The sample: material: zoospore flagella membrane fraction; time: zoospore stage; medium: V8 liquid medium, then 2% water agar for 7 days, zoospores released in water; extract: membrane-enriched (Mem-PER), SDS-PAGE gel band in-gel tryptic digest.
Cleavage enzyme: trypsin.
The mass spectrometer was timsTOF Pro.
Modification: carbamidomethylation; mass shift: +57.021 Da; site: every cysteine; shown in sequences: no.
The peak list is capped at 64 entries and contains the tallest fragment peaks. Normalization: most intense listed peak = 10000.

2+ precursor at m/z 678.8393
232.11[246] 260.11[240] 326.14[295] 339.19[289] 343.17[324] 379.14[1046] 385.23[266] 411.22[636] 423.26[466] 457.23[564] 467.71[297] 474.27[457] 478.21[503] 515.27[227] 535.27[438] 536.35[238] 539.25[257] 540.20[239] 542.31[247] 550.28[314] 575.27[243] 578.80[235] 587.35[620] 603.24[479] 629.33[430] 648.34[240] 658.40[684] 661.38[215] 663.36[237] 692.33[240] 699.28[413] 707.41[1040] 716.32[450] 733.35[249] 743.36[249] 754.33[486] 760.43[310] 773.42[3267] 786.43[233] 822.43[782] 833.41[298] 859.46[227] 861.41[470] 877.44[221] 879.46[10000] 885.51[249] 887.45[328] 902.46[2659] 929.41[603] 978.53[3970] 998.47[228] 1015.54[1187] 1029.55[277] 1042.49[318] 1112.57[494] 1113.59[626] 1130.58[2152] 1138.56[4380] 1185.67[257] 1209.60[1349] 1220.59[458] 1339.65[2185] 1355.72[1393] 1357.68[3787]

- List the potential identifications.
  {"FACVGDGNLYLK": "99%"}

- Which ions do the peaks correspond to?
  internal CV-CO (232.11) | internal CV (260.11) | b3 (379.14) | y3 (423.26) | b4 (478.21) | y4 (536.35) | y6 (707.41) | y8 (879.46) | y9 (978.53) | y10 (1138.56) | y11 (1209.60)
Likely co-fragmented peptide: LNDLEDALQQAK (2+, m/z 679.35): b3 (343.17) | y4 (474.27) | y5 (587.35) | y7 (773.42) | y8 (902.46) | y9 (1015.54) | y10 (1130.58)